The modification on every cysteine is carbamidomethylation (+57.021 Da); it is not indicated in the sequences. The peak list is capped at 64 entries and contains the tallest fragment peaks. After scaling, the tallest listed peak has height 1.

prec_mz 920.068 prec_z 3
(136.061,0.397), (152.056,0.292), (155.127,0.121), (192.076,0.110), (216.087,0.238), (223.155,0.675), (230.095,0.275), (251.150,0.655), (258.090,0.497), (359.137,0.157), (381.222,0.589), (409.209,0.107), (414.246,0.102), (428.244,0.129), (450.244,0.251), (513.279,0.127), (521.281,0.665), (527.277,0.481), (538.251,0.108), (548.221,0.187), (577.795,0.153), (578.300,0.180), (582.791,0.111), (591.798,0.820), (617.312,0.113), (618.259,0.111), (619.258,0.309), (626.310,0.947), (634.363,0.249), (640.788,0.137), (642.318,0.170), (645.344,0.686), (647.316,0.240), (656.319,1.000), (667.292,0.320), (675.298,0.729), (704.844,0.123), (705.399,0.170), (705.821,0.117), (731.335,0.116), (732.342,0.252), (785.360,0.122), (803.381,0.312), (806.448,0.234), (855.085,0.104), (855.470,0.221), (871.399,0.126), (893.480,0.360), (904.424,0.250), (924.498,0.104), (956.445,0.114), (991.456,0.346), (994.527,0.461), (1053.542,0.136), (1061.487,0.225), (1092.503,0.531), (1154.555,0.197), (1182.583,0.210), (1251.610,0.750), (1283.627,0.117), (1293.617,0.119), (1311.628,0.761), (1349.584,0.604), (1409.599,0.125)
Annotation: 656.319 is b11-H3PO4++, 626.310 is y12-H3PO4++, 591.798 is b10-H3PO4++, 1311.628 is b11-H3PO4, 1251.610 is y12-H3PO4, 675.298 is y12++, 645.344 is b5, 223.155 is a2, 521.281 is y5-H3PO4, 251.150 is b2, 1349.584 is y12, 381.222 is y3, 1092.503 is y10, 258.090 is internal-PC, 527.277 is b9-H3PO4++, 994.527 is y10-H3PO4, 893.480 is y9-H3PO4, 991.456 is y9, 803.381 is y7, 619.258 is y5, 230.095 is internal-PC-CO, 732.342 is y6, 450.244 is y4-H3PO4, 904.424 is y8, 634.363 is y6-H3PO4, 806.448 is y8-H3PO4, 855.470 is b7, 1182.583 is b10-H3PO4, 1154.555 is y11-H3PO4, 548.221 is y4, 705.399 is y7-H3PO4, 359.137 is internal-PCT, 640.788 is b10++, 1053.542 is b9-H3PO4, 428.244 is b7++, 1409.599 is b11, 704.844 is b12-H3PO4++, 785.360 is y7-H2O, 155.127 is y1, 618.259 is y11-NH3++, 924.498 is b8-H3PO4
Candidates, best first:
1) HIK[+8.0142]EEPLS[+79.9663]EEEPCTSTAIAS[+79.9663]PEK[+8.0142] - 99%
Modifications: a heavy SILAC label on K3, phosphorylation on S8, phosphorylation on S20 and a heavy SILAC label on K23 | Formula: C97[13C]12H178N24[15N]4O48P2S | Matched intensity: 81% | Bond coverage: 14 of 22 | From protein: Nucleolar protein 58 (NOP58, Q9Y2X3) | Taxon: Homo sapiens | Order not shown by the fragments: H1-I2, K3-E5, P6-L7, S8-E10, P12-C13, P21-E22

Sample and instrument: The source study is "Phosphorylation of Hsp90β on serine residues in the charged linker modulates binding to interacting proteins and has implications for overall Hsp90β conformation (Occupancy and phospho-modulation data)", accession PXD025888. Organism(s): Homo sapiens. Spectra from Orbitrap Fusion.